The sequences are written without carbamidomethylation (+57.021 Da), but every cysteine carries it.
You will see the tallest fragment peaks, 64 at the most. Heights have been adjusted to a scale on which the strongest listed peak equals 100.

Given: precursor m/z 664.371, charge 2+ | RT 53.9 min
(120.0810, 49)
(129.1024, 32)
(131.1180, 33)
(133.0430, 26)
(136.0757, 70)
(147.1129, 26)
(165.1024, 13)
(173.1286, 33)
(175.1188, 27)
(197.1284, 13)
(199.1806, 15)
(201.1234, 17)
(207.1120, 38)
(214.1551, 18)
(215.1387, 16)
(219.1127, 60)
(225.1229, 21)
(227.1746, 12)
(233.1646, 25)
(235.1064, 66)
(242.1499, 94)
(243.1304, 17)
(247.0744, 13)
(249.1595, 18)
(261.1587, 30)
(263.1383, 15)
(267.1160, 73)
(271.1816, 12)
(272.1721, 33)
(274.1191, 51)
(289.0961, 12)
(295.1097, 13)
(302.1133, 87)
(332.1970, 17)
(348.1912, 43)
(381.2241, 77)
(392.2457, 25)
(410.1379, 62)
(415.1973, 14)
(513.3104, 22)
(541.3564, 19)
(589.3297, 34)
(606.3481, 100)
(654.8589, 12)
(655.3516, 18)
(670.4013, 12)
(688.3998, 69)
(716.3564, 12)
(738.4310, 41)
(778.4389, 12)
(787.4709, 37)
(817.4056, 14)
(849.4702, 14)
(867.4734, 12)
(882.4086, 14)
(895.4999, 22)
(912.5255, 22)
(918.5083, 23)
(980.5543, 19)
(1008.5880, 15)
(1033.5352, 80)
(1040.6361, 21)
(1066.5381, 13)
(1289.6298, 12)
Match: SFIIEPFIPHK
Confidence: 0.90
Chemical formula: C66H98N14O15
Theoretical neutral mass: 1326.7336 Da
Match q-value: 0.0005
Protein match: ATP-citrate synthase (PSYICH_LOCUS3022, A0A9P0CK62)
Residues: 103-113
Stretches of unproven order: S1-F2, P6-I8, P9-H10
Fragment ions: 120.0810 immonium F, 129.1024 y1-H2O, 147.1129 y1, 207.1120 a2, 235.1064 b2, 348.1912 b3, 381.2241 y3, 738.4310 y6, 849.4702 y7-H2O, 867.4734 y7, 980.5543 y8
Probable second peptide in the scan: YMDMVVTEALR (2+, m/z 664.32): 175.1188 y1, 295.1097 b2, 410.1379 b3, 589.3297 y5, 688.3998 y6, 787.4709 y7, 918.5083 y8, 1033.5352 y9

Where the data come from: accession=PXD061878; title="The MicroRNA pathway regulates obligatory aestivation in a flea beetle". Sample species: Psylliodes chrysocephalus. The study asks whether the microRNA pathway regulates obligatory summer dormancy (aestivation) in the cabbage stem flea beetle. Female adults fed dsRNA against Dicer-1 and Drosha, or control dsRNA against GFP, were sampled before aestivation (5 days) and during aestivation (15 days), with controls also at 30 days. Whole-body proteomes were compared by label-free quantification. Sample details: material: whole body, adult females (pool of 4). Proteins were proteolysed with trypsin. Fragment spectra were generated by HCD and measured on Q Exactive.